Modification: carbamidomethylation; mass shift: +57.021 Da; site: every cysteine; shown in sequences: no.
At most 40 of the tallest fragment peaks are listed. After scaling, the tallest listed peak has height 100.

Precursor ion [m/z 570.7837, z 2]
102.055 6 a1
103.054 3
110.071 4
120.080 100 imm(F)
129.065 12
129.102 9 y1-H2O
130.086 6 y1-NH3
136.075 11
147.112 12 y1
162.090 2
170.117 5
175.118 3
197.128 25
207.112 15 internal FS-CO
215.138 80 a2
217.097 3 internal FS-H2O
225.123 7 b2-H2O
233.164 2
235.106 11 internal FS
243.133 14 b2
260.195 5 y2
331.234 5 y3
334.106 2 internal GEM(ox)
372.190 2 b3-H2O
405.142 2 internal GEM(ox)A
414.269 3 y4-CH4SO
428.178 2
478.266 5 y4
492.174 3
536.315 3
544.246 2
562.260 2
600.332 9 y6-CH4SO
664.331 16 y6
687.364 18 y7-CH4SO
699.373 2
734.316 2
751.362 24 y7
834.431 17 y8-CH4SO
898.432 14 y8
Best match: EIFSGEM(ox)ALK
P(correct): 99%
Modifications: oxidation on M7
Chemical formula: C50H81N11O17S
Calculated monoisotopic mass: 1139.5533 Da
Mass error: -0.4 ppm
Bond coverage: 7 of 9
Measured neutral mass: 1139.553 Da
Residues the ladder does not order: E1-I2, G5-E6

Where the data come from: Digestion was done with trypsin. The fragmentation method was HCD, and the measurements were made on Q Exactive.